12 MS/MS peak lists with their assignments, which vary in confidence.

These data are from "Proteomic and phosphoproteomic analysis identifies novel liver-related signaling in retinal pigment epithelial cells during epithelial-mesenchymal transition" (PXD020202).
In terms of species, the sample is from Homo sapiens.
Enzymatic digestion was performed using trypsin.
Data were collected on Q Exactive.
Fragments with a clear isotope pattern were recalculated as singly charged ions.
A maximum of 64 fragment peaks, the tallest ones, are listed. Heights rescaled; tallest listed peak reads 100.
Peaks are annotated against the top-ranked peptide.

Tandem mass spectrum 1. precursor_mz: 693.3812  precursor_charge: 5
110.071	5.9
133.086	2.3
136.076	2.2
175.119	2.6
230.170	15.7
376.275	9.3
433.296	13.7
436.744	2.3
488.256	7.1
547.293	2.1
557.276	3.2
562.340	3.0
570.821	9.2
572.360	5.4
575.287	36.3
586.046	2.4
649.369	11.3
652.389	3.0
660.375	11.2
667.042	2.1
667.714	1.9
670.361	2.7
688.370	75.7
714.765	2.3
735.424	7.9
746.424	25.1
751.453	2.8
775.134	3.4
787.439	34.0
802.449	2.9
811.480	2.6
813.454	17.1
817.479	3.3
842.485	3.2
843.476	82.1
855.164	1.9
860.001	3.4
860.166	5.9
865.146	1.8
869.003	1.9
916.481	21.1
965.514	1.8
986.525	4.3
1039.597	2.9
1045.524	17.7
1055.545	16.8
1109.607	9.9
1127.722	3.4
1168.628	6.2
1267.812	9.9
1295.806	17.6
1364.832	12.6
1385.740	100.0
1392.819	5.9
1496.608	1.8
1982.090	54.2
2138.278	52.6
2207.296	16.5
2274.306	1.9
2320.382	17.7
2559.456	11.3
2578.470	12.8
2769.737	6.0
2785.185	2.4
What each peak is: 376.28: y(1) | 433.30: y(2) | 562.34: y(3) | 649.37: y(4) | 746.42: y(5) | 843.48: y(6) | 1039.60: y(8) | 2138.28: y(14) | 488.26: b(2) | 575.29: b(3) | 688.37: b(4) | 787.44: b(5) | 916.48: b(6) | 1045.52: b(7) | 2207.30: y(15)-H3PO4 | 2320.38: y(16)-H3PO4 | 2578.47: y(18)-H3PO4 | 557.28: b(3)-H2O | 670.36: b(4)-H2O | 547.29: a(3) | 660.38: a(4) | 230.17: whole tag
Suggested sequence: (tmt)-EESLVEELS(ph)PASEK(tmt)K(tmt)PVPPSEGK(tmt) 80% or (tmt)-EESLVEELSPAS(ph)EK(tmt)K(tmt)PVPPSEGK(tmt) 15%
The fragments leave the site open.

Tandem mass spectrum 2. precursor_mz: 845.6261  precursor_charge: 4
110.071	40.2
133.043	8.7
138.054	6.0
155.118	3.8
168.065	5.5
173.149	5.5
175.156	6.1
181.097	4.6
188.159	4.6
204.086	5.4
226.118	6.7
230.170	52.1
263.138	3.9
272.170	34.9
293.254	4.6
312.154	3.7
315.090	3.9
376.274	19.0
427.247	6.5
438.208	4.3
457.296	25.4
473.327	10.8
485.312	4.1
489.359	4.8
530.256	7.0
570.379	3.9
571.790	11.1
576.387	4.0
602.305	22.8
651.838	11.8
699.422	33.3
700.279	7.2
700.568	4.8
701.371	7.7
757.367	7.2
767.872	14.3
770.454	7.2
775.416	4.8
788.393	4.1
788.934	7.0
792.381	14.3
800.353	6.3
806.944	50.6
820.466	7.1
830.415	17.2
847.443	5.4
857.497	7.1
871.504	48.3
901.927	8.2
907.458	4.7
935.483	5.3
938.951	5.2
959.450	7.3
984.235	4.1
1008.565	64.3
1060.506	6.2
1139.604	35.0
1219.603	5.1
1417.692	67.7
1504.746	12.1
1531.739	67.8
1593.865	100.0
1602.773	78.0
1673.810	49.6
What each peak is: 272.17: y(2) | 700.28: y(5) | 457.30: b(2) | 570.38: b(3) | 699.42: b(4) | 770.45: b(5) | 871.50: b(6) | 1008.57: b(7) | 1139.60: b(8) | 651.84: b(9)²⁺ | 1417.69: b(10) | 1531.74: b(11) | 1602.77: b(12) | 1673.81: b(13) | 901.93: b(14)²⁺ | 602.31: y(5)-H3PO4 | 701.37: y(6)-H3PO4 | 830.42: y(7)-H3PO4 | 959.45: y(8)-H3PO4 | 1060.51: y(9)-H3PO4 | 757.37: b(11)-H2O²⁺ | 110.07: H immonium | 133.04: C(cam) immonium | 230.17: whole tag
Suggested sequence: (tmt)-NIIEATHMYDNAAEAC(cam)STTEEVFNS(ph)PR 99%
Mods: a TMT 6/10/11-plex tag on the N-terminus, carbamidomethylation on C16 and phosphorylation on S25
Explained intensity: 64%

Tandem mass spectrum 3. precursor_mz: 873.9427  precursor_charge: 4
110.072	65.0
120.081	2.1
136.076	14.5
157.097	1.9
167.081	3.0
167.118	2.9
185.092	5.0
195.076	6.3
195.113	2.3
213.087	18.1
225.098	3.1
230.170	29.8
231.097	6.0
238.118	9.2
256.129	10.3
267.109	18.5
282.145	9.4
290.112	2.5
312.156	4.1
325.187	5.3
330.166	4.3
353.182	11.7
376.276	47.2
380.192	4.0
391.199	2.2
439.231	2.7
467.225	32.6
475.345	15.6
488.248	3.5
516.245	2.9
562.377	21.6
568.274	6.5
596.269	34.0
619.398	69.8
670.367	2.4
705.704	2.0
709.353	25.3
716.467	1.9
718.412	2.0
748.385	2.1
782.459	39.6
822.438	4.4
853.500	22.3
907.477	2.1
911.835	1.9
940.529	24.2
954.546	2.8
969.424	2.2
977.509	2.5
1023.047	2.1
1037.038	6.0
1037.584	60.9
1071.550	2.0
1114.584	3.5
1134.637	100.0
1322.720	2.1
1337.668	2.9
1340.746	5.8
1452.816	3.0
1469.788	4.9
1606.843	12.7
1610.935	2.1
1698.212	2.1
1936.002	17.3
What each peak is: 376.28: y(1) | 475.35: y(2) | 562.38: y(3) | 619.40: y(4) | 782.46: y(5) | 853.50: y(6) | 940.53: y(7) | 1037.58: y(8) | 1134.64: y(9) | 1322.72: y(11) | 231.10: b(2) | 330.17: b(3) | 467.23: b(4) | 596.27: b(5) | 709.35: b(6) | 822.44: b(7) | 670.37: b(9)²⁺ | 1452.82: b(10) | 213.09: b(2)-H2O | 312.16: b(3)-H2O | 1936.00: b(15)-H3PO4 | 1037.04: b(16)-H3PO4²⁺ | 439.23: a(4) | 568.27: a(5) | 157.10: internal PS-CO | 167.08: internal PS-H2O | 167.12: internal PP-CO | 185.09: internal PS | 195.11: internal PP | 225.10: internal HS | 238.12: internal PSA-H2O | 256.13: internal PSA | 267.11: internal HE | 282.15: internal PPS | 353.18: internal PPSA | 380.19: internal HEI | 516.25: internal PPSAY | 110.07: H immonium | 136.08: Y immonium | 230.17: whole tag
Suggested sequence: (ac)-STVHEILC(cam)K(tmt)LS(ph)LEGDHSTPPSAYGSVK(tmt) 95%
Mods: acetylation on the N-terminus, carbamidomethylation on C8, a TMT 6/10/11-plex tag on K9, phosphorylation on S11 and a TMT 6/10/11-plex tag on K27
Explained intensity: 91%

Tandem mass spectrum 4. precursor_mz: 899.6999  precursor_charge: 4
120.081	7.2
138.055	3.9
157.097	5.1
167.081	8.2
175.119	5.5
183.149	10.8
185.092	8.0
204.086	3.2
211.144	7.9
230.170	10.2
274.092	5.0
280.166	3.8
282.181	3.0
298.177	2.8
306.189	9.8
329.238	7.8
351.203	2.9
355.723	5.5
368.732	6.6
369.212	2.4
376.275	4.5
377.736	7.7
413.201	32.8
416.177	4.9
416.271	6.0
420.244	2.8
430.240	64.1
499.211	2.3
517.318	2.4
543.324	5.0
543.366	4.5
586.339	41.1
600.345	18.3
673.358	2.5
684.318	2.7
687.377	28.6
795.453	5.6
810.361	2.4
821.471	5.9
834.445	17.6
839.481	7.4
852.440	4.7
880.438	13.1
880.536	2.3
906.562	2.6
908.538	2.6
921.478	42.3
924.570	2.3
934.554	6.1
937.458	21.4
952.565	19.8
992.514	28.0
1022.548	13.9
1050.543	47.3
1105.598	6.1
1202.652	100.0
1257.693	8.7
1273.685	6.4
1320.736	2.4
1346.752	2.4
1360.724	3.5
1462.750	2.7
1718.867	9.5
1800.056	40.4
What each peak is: 175.12: y(1) | 430.24: y(4) | 543.32: y(5) | 600.35: y(6) | 687.38: y(7) | 834.45: y(8) | 921.48: y(9) | 992.51: y(10) | 1105.60: y(11) | 1202.65: y(12) | 1273.69: y(13) | 1360.72: y(14) | 1718.87: y(18) | 329.24: b(1) | 416.27: b(2) | 517.32: b(3) | 684.32: b(4) | 880.44: b(6) | 937.46: b(7) | 1050.54: b(8) | 586.34: b(4)-H3PO4 | 839.48: b(7)-H3PO4 | 952.57: b(8)-H3PO4 | 852.44: a(6) | 1022.55: a(8) | 157.10: internal VG | 167.08: internal PS-H2O | 183.15: internal LP-CO | 185.09: internal PS | 211.14: internal LP | 280.17: internal LPS-H2O | 282.18: internal APL | 298.18: internal LPS | 369.21: internal SAPL | 413.20: internal PSID | 416.18: internal PSGSS | 120.08: F immonium | 230.17: whole tag
Suggested sequence: (tmt)-VSTS(ph)PVGLPSIDPSGSSPSSSSAPLASFSGIPGTR 98%
Mods: a TMT 6/10/11-plex tag on the N-terminus and phosphorylation on S4
Explained intensity: 81%

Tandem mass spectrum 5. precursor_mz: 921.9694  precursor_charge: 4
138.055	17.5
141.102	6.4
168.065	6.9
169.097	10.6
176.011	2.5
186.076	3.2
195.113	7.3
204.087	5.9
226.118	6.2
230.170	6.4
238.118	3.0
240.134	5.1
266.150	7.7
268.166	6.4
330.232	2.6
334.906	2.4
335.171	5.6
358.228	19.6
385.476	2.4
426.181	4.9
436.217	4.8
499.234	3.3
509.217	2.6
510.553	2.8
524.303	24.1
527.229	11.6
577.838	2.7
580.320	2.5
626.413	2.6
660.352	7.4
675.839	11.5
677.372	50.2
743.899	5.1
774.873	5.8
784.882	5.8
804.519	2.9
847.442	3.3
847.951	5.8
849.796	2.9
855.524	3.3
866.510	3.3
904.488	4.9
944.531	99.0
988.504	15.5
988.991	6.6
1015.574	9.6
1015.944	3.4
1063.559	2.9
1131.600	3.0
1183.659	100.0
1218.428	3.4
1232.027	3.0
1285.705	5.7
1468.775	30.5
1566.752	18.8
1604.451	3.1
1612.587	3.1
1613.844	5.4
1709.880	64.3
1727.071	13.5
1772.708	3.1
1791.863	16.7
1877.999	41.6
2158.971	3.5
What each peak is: 580.32: y(6) | 677.37: y(7) | 944.53: y(10) | 1015.57: y(11) | 1183.66: y(13) | 1709.88: y(18) | 358.23: b(2) | 988.50: b(8) | 675.84: b(12)²⁺ | 1566.75: b(14) | 1791.86: b(16) | 660.35: y(7)-NH3 | 524.30: b(4)-H3PO4 | 1468.78: b(14)-H3PO4 | 774.87: b(14)-H2O²⁺ | 847.44: b(16)-H3PO4²⁺ | 1878.00: b(18)-H3PO4 | 330.23: a(2) | 141.10: internal AP-CO | 169.10: internal AP | 195.11: internal PP | 226.12: internal PQ | 240.13: internal PAA | 266.15: internal APP | 268.17: internal LGP | 426.18: internal PPAC(cam) | 527.23: internal PPAC(cam)T | 230.17: whole tag | 847.95: b(16)-H3PO4²⁺ 13C
Suggested sequence: (tmt)-GAPS(ph)PGVLGPHASEPQLAPPAC(cam)TPAAPAVPGPPGPR 90%
Mods: a TMT 6/10/11-plex tag on the N-terminus, phosphorylation on S4 and carbamidomethylation on C22
Explained intensity: 79%

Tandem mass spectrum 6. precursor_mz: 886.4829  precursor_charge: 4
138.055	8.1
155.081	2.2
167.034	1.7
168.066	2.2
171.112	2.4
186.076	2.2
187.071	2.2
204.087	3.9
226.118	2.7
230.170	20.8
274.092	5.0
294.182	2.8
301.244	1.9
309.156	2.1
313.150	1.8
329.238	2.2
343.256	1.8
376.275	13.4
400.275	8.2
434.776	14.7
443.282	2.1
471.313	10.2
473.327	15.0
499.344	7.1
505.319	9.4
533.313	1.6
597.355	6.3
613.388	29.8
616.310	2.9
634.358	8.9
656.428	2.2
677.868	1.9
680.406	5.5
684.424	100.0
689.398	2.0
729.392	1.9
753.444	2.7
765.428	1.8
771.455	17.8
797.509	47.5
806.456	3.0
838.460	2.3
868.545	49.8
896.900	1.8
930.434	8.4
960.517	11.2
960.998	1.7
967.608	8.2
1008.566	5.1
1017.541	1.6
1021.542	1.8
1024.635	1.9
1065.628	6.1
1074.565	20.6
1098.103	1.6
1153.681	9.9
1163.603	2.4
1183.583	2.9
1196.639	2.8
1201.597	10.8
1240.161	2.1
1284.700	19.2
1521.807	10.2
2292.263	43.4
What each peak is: 376.28: y(1) | 505.32: y(2) | 634.36: y(3) | 960.52: y(6) | 1017.54: y(7) | 1074.57: y(8) | 1284.70: y(10) | 329.24: b(1) | 400.28: b(2) | 499.34: b(3) | 613.39: b(4) | 684.42: b(5) | 797.51: b(6) | 868.55: b(7) | 967.61: b(8) | 1024.64: b(9) | 1153.68: b(10) | 1521.81: y(13)-H3PO4 | 1098.10: y(18)-H3PO4²⁺ | 2292.26: y(19)-H3PO4 | 301.24: a(1) | 656.43: a(5) | 155.08: internal PG | 171.11: internal AV | 187.07: internal GE | 313.15: internal GGPT | 771.46: internal PGTASK(tmt) | 230.17: whole tag
Suggested sequence: (tmt)-VAVNALAVGEPGTASK(tmt)PAS(ph)PIGGPTQEEK(tmt) 90% or (tmt)-VAVNALAVGEPGTAS(ph)K(tmt)PASPIGGPTQEEK(tmt) 5%
The fragments leave the site open.
Mods: a TMT 6/10/11-plex tag on the N-terminus, a TMT 6/10/11-plex tag on K16, phosphorylation on S19 and a TMT 6/10/11-plex tag on K29
Explained intensity: 75%

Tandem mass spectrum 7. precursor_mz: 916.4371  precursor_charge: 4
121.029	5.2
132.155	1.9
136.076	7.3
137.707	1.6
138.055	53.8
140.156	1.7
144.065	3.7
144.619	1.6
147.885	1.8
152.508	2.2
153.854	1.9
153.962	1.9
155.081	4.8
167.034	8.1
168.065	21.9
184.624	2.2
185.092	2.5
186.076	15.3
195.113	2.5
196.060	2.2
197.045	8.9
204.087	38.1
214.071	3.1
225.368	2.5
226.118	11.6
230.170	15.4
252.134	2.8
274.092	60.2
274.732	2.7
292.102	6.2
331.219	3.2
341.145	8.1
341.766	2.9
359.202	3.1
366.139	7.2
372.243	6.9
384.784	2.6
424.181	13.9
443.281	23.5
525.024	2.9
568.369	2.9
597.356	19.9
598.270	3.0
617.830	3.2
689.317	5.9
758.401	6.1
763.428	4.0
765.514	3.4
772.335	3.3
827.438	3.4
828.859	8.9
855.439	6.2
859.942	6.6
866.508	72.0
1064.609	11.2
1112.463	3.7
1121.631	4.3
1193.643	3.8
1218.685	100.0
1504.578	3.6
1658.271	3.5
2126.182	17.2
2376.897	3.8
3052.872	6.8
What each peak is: 359.20: y(3) | 866.51: y(8) | 1064.61: y(10) | 1121.63: y(11) | 1218.69: y(12) | 331.22: b(1) | 828.86: b(13)²⁺ | 252.13: internal PGP | 341.15: internal PQD | 136.08: Y immonium | 230.17: whole tag
Suggested sequence: (tmt)-TSSDS(ph)ALHTSVM(ox)NPSPQDTYPGPTPPSILPSR 30% or (tmt)-TS(ph)SDSALHTSVM(ox)NPSPQDTYPGPTPPSILPSR 20% or (tmt)-TSS(ph)DSALHTSVM(ox)NPSPQDTYPGPTPPSILPSR 20% or (tmt)-TSSDSALHT(ph)SVM(ox)NPSPQDTYPGPTPPSILPSR 5%
The fragments leave the site open.

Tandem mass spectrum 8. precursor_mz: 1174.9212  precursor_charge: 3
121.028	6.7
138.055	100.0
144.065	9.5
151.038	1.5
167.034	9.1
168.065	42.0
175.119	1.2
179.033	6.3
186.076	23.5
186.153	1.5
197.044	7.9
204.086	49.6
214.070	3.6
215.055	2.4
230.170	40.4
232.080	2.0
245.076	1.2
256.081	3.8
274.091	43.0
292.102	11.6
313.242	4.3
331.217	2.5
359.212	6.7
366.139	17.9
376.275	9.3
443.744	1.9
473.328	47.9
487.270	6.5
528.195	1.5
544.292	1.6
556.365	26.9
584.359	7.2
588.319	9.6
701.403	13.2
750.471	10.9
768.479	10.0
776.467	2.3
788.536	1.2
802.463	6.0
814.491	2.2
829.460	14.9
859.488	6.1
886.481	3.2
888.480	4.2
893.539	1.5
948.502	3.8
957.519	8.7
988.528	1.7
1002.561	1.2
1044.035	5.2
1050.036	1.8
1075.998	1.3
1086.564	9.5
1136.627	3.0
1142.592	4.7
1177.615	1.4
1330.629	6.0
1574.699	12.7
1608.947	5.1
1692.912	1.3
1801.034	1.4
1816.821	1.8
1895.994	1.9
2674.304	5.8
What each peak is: 376.28: y(1) | 473.33: y(2) | 359.21: b(1) | 487.27: b(2) | 588.32: b(3) | 701.40: b(4) | 829.46: b(5) | 886.48: b(6) | 957.52: b(7) | 1086.56: b(8) | 1330.63: b(10) | 1574.70: b(12) | 1816.82: b(14) | 556.37: y(3)-H3PO4 | 750.47: y(5)-H3PO4 | 776.47: y(10)-H3PO4²⁺ | 1608.95: y(11)-H3PO4 | 331.22: a(1) | 802.46: internal PPSYK(tmt) | 230.17: whole tag
Suggested sequence: (tmt)-EQTLQGAEEDEDLEGPPSYK(tmt)PPT(ph)PK(tmt) 75% or (tmt)-EQTLQGAEEDEDLEGPPS(ph)YK(tmt)PPTPK(tmt) 25%
The fragments leave the site open.

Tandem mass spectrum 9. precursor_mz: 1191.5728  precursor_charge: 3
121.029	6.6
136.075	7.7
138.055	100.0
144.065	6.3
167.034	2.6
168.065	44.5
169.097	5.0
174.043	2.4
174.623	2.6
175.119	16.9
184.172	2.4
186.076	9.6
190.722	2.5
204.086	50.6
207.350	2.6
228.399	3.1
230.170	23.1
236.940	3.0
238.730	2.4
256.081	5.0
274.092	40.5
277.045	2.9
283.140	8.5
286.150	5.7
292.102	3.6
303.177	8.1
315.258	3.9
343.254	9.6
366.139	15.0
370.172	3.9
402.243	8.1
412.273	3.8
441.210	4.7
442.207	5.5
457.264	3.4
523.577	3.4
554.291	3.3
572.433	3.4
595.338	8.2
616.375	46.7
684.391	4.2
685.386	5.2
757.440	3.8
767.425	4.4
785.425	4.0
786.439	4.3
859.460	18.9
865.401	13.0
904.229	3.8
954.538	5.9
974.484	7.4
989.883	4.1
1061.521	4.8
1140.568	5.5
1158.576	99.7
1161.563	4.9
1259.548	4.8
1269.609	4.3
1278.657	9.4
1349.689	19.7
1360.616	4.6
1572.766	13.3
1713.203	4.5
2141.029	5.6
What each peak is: 175.12: y(1) | 303.18: y(2) | 402.24: y(3) | 616.38: y(5) | 859.46: y(7) | 974.48: y(8) | 1061.52: y(9) | 1158.58: y(10) | 1572.77: y(14) | 343.25: b(1) | 286.15: y(2)-NH3 | 1140.57: y(10)-H2O | 1269.61: y(11)-NH3 | 412.27: b(2)-H3PO4 | 684.39: b(5)-H3PO4 | 785.43: b(6)-H3PO4 | 865.40: b(6)-H2O | 1259.55: b(10)-H2O | 1278.66: b(11)-H3PO4 | 1349.69: b(12)-H3PO4 | 315.26: a(1) | 169.10: internal AP | 283.14: internal PAN | 370.17: internal PANS | 441.21: internal PANSA | 554.29: internal PANSAL | 136.08: Y immonium | 230.17: whole tag
Suggested sequence: (tmt)-IS(ph)NSATYSGSVAPANSALGQTQPSDQDTLVQR 35% or (tmt)-ISNS(ph)ATYSGSVAPANSALGQTQPSDQDTLVQR 25% or (tmt)-ISNSAT(ph)YSGSVAPANSALGQTQPSDQDTLVQR 20% or (tmt)-ISNSATYS(ph)GSVAPANSALGQTQPSDQDTLVQR 10%
The fragments leave the site open.

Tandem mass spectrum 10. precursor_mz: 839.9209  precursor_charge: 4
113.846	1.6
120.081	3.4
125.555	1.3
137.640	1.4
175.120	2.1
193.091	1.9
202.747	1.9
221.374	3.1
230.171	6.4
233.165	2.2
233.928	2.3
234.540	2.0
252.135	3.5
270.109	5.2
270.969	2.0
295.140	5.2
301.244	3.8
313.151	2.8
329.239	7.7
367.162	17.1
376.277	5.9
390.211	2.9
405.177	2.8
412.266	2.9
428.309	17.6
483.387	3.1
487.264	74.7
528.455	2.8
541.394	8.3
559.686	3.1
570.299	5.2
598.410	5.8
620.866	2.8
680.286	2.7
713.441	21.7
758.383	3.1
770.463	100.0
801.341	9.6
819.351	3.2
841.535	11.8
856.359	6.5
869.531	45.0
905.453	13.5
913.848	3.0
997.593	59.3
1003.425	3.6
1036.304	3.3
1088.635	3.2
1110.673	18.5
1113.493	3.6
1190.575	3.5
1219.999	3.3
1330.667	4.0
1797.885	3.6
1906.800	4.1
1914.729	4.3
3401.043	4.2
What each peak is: 175.12: y(1) | 390.21: y(4) | 487.26: y(5) | 856.36: y(8) | 1003.43: y(9) | 329.24: b(1) | 428.31: b(2) | 541.39: b(3) | 598.41: b(4) | 713.44: b(5) | 770.46: b(6) | 869.53: b(7) | 997.59: b(8) | 1110.67: b(9) | 570.30: y(6)-H3PO4 | 758.38: y(8)-H3PO4 | 905.45: y(9)-H3PO4 | 1330.67: y(14)-H3PO4 | 301.24: a(1) | 841.54: a(7) | 252.14: internal PPG | 270.11: internal PGD | 313.15: internal TPGG | 367.16: internal PPGD | 120.08: F immonium | 230.17: whole tag
Suggested sequence: (tmt)-VVLGDGVQLPPGDYSTTPGGTLFSTT(ph)PGGTR 95%
Mods: a TMT 6/10/11-plex tag on the N-terminus and phosphorylation on T26
Explained intensity: 82%

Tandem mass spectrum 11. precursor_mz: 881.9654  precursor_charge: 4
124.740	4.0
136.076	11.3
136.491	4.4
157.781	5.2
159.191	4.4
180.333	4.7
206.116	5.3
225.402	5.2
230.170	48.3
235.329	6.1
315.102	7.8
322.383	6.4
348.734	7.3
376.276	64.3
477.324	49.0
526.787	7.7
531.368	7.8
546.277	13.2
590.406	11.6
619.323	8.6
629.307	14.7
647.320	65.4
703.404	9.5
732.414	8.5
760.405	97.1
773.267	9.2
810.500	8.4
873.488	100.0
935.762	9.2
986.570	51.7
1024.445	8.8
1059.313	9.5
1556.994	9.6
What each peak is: 376.28: y(1) | 477.32: y(2) | 590.41: y(3) | 546.28: b(3) | 647.32: b(4) | 760.41: b(5) | 873.49: b(6) | 986.57: b(7) | 629.31: b(4)-H2O | 619.32: a(4) | 732.41: a(5) | 136.08: Y immonium | 230.17: whole tag
Suggested sequence: (tmt)-DSNTILLPSNPGDVTSMVAQAM(ox)GVYGALTK(tmt) 45% or (tmt)-DSNTILLPSNPGDVTSM(ox)VAQAMGVYGALTK(tmt) 40%
The fragments leave the site open.

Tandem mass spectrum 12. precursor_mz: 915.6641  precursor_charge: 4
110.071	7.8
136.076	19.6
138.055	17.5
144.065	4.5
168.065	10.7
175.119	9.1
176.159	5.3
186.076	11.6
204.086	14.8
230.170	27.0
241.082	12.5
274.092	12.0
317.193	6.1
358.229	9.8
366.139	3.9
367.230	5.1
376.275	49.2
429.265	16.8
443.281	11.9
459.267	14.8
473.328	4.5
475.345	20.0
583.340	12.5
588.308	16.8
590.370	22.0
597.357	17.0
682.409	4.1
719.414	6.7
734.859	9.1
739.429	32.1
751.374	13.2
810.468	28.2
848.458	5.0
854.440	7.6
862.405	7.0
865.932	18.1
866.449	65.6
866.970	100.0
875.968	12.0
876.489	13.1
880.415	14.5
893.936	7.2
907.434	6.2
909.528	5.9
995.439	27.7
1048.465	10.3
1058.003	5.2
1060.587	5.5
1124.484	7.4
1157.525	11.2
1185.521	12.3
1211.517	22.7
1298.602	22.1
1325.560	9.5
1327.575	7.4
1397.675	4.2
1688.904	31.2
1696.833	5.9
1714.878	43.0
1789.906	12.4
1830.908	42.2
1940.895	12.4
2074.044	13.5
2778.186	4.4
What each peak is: 175.12: y(1) | 317.19: y(3) | 459.27: y(5) | 588.31: y(6) | 751.37: y(7) | 880.42: y(8) | 995.44: y(9) | 1124.48: y(10) | 1211.52: y(11) | 1325.56: y(12) | 358.23: b(1) | 429.27: b(2) | 583.34: b(4) | 682.41: b(5) | 739.43: b(6) | 810.47: b(7) | 909.53: b(8) | 1058.00: b(20)²⁺ | 862.41: y(8)-H2O | 1789.91: b(17)-H3PO4 | 2074.04: b(21)-H3PO4 | 136.08: Y immonium | 230.17: whole tag
Suggested sequence: (tmt)-QAPGVGAVGGGS(ph)PEREEVGAGYNSEDEYEAAAAR 98%
Mods: a TMT 6/10/11-plex tag on the N-terminus and phosphorylation on S12
Explained intensity: 33%